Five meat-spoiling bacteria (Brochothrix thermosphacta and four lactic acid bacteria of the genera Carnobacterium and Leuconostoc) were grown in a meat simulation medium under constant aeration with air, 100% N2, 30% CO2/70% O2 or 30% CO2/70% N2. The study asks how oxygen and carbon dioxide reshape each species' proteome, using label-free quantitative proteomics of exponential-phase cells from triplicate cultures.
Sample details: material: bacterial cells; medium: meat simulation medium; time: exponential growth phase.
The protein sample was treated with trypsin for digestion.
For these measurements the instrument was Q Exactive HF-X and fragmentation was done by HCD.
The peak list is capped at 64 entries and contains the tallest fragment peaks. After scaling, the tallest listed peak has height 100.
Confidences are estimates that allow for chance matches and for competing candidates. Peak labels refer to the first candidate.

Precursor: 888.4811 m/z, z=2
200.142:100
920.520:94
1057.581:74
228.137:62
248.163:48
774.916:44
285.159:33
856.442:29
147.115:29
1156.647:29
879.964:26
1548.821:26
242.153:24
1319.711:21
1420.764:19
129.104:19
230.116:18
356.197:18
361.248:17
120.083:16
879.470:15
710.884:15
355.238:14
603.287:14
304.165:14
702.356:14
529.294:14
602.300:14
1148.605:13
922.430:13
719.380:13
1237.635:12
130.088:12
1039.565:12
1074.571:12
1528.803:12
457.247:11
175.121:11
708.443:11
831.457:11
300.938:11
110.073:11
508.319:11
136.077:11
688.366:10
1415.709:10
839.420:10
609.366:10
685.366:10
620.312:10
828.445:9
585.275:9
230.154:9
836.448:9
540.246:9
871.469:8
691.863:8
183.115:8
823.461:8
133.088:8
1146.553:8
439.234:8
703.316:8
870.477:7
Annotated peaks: 110.073 = immonium H | 120.083 = immonium F | 129.104 = y1-H2O | 130.088 = y1-NH3 | 136.077 = immonium Y | 147.115 = y1 | 200.142 = a2 | 228.137 = b2 | 230.116 = internal GAT | 230.154 = y2-H2O | 242.153 = internal IGA | 248.163 = y2 | 285.159 = b3 | 356.197 = b4 | 361.248 = y3 | 439.234 = b5-H2O | 457.247 = b5 | 508.319 = y4 | 529.294 = y9^2 | 602.300 = b6-H2O | 603.287 = b6-NH3 | 609.366 = y5 | 620.312 = b6 | 702.356 = b7-NH3 | 708.443 = y6 | 710.884 = y12^2 | 719.380 = b7 | 774.916 = y14^2 | 823.461 = y7 | 828.445 = a8 | 831.457 = y15^2 | 839.420 = b8-NH3 | 856.442 = b8 | 879.470 = precursor-H2O^2 | 879.964 = precursor-NH3^2 | 920.520 = y8 | 1039.565 = y9-H2O | 1057.581 = y9 | 1156.647 = y10 | 1319.711 = y11 | 1415.709 = b13 | 1420.764 = y12 | 1528.803 = b14 | 1548.821 = y14
Hits: {"NIGATYVHPDVTFLTK": "99%"}
PTMs: none; Formula: C82H126N20O24; Error: +12.5 ppm; Cleavages seen: 15 of 15; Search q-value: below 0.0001; Neutral mass: 1774.948 Da; Residues the ladder does not order: none
Likely also present: VSDTHYAATWLLDER, 2+, precursor 888.94. Ions: 175.121 = y1 | 304.165 = y2 | 540.246 = b5 | 703.316 = b6 | 1074.571 = y9 | 1237.635 = y10